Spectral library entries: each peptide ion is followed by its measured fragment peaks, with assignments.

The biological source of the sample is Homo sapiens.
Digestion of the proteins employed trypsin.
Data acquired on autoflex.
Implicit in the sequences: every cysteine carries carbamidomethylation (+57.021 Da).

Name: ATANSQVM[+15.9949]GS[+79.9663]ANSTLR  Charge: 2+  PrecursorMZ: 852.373
1259.530 , 12 [y11]
1134.485 , 11
1132.488 , 41 [y10 13C]
1131.484 , 39 [y10]
1034.515 , 13
1033.944 , 10
1033.499 , 17 [y10-H3PO4]
1032.418 , 43 [y9]
1027.350 , 7
1014.394 , 8 [y9-H2O]
961.426 , 9
940.502 , 7
934.449 , 22 [y9-H3PO4]
906.380 , 8
888.382 , 11
885.377 , 40 [y8]
872.359 , 7
859.362 , 14 [b9-NH3]
844.351 , 21
843.862 , 59 [p-NH3++]
843.365 , 36 [p-H2O++]
836.360 , 10
835.845 , 7
829.267 , 7
828.356 , 10 [y7]
824.820 , 7
819.368 , 31 [b8]
813.915 , 8
812.884 , 9
811.778 , 7
804.864 , 15
804.392 , 100 [p-H3PO4++ 13C2]
803.953 , 12
803.886 , 77 [p-H3PO4++ 13C]
803.412 , 9
803.382 , 53 [p-H3PO4++]
803.331 , 9
802.898 , 7
802.363 , 21
802.345 , 7 [b8-NH3]
794.873 , 45
791.732 , 12
788.399 , 19
787.407 , 33 [y8-H3PO4]
786.850 , 8
785.866 , 14
779.838 , 7
768.360 , 9
766.343 , 13
766.323 , 20 [y14++]
763.357 , 7
762.376 , 8
760.365 , 8
752.330 , 7
748.404 , 7
740.867 , 7
740.820 , 10
731.338 , 11
730.806 , 11 [y13++]
726.820 , 7
724.839 , 7
721.807 , 15 [y13-H2O++]
711.298 , 9
693.263 , 7
681.816 , 13 [y13-H3PO4++]
673.795 , 7 [y12++]
673.780 , 21
673.314 , 16
672.328 , 63 [b7]
666.268 , 9
665.287 , 8 [y12-NH3++]
661.366 , 21 [y6]
657.724 , 9
656.297 , 13
654.316 , 12 [b7-H2O]
628.306 , 11
590.331 , 11 [y5]
581.778 , 9
578.233 , 7
575.289 , 8
573.771 , 15
573.263 , 15 [b6]
571.315 , 9
556.244 , 13 [b6-NH3]
555.248 , 25 [b6-H2O]
530.156 , 10
511.210 , 8
483.216 , 8
477.276 , 7
476.282 , 16 [y4]
462.234 , 7
445.203 , 18 [b5]
441.218 , 7
429.205 , 19 [internal NSQV]
420.175 , 11
389.250 , 12 [y3]
389.191 , 7
277.169 , 8
262.157 , 7
247.131 , 7
Probability correct: 99%

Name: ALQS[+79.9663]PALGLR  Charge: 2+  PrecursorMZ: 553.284
1000.504 , 3
946.540 , 5
934.439 , 3
923.462 , 4
921.492 , 3
921.449 , 3 [y8]
906.445 , 3
905.426 , 8
904.434 , 21
904.411 , 3
879.400 , 4
877.399 , 3
857.447 , 4
851.489 , 3
841.475 , 12
829.462 , 3
828.390 , 3
826.472 , 7
825.496 , 3
825.178 , 3
823.479 , 69 [y8-H3PO4]
817.447 , 4
809.447 , 5
806.446 , 11
805.479 , 6
805.461 , 3
794.413 , 5
794.378 , 5
793.475 , 3
793.392 , 41 [y7]
781.456 , 4
777.377 , 3
749.360 , 5
724.410 , 4
723.871 , 5
723.417 , 9
723.400 , 3
720.407 , 3
718.884 , 5
703.381 , 3
695.418 , 48 [y7-H3PO4]
695.399 , 3
693.267 , 4
692.407 , 4
678.389 , 10
663.380 , 5 [b7-H3PO4]
661.269 , 3
659.331 , 3
648.258 , 4
628.425 , 4
626.395 , 100 [y6]
615.304 , 4
604.337 , 3
600.272 , 3
587.317 , 6
584.376 , 4
560.249 , 5
550.300 , 10 [b6-H3PO4]
544.767 , 6
543.744 , 6
539.335 , 7
529.354 , 4
529.339 , 19 [y5]
509.763 , 4
505.225 , 3
504.298 , 24 [p-H3PO4++]
495.794 , 5
469.295 , 5
468.780 , 10 [y9-H3PO4++]
463.240 , 6
461.728 , 6
461.220 , 3
459.301 , 3
458.305 , 16 [y4]
452.726 , 10 [y8-H2O++ 13C]
452.221 , 10 [y8-H2O++]
434.232 , 12
412.240 , 9 [y8-H3PO4++]
410.144 , 4
403.719 , 6
403.235 , 19
395.212 , 8
384.212 , 5
382.209 , 22 [b4-H3PO4]
376.082 , 3
353.706 , 5
352.197 , 3
349.148 , 3
346.233 , 6
346.221 , 6
345.233 , 4
345.222 , 17 [y3]
338.178 , 5
336.098 , 5
324.063 , 5
312.680 , 6
296.067 , 12
295.167 , 5
242.146 , 9
185.127 , 5 [b2]
Probability correct: 99%

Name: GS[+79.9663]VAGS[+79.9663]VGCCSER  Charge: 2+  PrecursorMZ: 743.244
1164.426 , 4
1162.419 , 2
1162.392 , 7 [y10]
1093.365 , 4
1093.337 , 3
1091.387 , 2
1091.353 , 14 [y9]
1065.447 , 3
1064.423 , 7 [y10-H3PO4]
1034.341 , 8 [y8]
997.318 , 3 [b10-H3PO4]
993.382 , 24 [y9-H3PO4]
989.392 , 4
989.065 , 3
988.767 , 2
988.732 , 3
951.371 , 2
941.344 , 2
937.363 , 6
936.360 , 2 [y8-H3PO4]
880.411 , 2
867.346 , 16 [y7]
837.300 , 2 [b9-H3PO4]
833.365 , 2
808.347 , 2
768.304 , 4
768.275 , 62 [y6]
751.235 , 2 [y6-NH3]
744.980 , 5
736.271 , 5
735.201 , 3
734.282 , 3
713.245 , 6
712.321 , 6
712.247 , 2
711.262 , 3 [y5]
711.244 , 2
707.529 , 4
698.244 , 2
695.826 , 4
695.283 , 2
694.758 , 100 [p-H3PO4++ 13C]
694.694 , 2
694.258 , 98 [p-H3PO4++]
694.233 , 3 [y5-NH3]
694.185 , 2
690.316 , 2
686.240 , 2
685.793 , 2
685.254 , 6
677.272 , 2 [b8-H3PO4]
677.258 , 3
670.747 , 2
665.739 , 2 [y12-H3PO4++]
662.282 , 4
654.326 , 2
654.233 , 2
651.806 , 2
648.756 , 3
647.262 , 3
646.215 , 2
645.269 , 87
645.241 , 2
638.267 , 2
637.757 , 4
636.258 , 9
635.158 , 2
631.240 , 4 [y11++]
621.263 , 2
620.239 , 10 [b7-H3PO4]
602.648 , 3
599.731 , 2
598.333 , 3
582.193 , 3
581.701 , 10 [y10++]
556.689 , 2
551.220 , 7 [y4]
533.212 , 7 [y4-H2O]
529.172 , 2
523.277 , 2
522.263 , 26
521.186 , 2 [b6-H3PO4]
520.192 , 2
499.260 , 3
497.193 , 2 [y9-H3PO4++]
494.271 , 4
423.206 , 3
423.193 , 4
395.199 , 2
395.125 , 4 [b4]
391.196 , 3 [y3]
380.175 , 2
368.136 , 2
355.182 , 2
354.180 , 2 [b5-H3PO4]
354.172 , 3
324.094 , 2 [b3]
297.151 , 14 [b4-H3PO4]
226.119 , 3 [b3-H3PO4]
225.938 , 2
Probability correct: 99%